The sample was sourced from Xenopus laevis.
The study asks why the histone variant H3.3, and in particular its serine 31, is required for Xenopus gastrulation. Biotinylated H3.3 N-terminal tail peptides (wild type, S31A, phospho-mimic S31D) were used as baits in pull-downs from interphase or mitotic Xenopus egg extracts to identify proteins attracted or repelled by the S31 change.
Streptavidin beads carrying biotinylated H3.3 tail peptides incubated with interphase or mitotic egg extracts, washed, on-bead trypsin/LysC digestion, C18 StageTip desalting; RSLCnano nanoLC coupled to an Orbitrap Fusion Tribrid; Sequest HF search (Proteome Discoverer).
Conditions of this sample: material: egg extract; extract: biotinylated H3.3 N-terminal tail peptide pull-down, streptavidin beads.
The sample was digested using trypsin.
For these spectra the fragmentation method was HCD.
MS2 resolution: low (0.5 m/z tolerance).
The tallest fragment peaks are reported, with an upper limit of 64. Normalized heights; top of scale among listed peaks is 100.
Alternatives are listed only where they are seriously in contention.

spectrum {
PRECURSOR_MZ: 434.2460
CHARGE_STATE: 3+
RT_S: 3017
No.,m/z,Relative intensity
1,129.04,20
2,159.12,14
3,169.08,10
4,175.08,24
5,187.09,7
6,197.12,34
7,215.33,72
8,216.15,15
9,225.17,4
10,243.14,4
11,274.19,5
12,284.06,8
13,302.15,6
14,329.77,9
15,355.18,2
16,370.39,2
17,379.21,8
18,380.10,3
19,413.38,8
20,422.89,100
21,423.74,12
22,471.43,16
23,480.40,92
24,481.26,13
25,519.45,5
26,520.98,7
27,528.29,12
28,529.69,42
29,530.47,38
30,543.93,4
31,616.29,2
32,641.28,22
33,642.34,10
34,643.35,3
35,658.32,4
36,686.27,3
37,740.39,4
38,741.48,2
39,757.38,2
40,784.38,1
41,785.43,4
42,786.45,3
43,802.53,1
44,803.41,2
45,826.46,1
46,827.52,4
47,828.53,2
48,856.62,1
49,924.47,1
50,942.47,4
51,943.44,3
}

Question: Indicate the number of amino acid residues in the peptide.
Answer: Residues: 11.

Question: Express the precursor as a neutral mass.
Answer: 1299.716 Da, i.e. (m/z − 1.00728) × 3.

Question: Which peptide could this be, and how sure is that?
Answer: EIVDSVLDRVR
Probability correct: 99%

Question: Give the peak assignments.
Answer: y1 (175.08), y2 (274.19), y5 (658.32), y5^2 (329.77), y6 (757.38), y7^2 (422.89), y8^2 (480.40), y9^2 (529.69), b2 (243.14), y4-17 (528.29), y5-17 (641.28), y7-17 (827.52), y8-17 (942.47), y8-18^2 (471.43), y9-18^2 (520.98), b2-18 (225.17), a2 (215.33), y6^2 or b7^2 (379.21), y5-17+i (642.34), y7-17+i (828.53), y8-17+i (943.44)

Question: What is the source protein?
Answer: Tubulin alpha chain (tubal3.2.L, A0A8J0UQF0), residues 112 to 122 (shared; other genes: 1).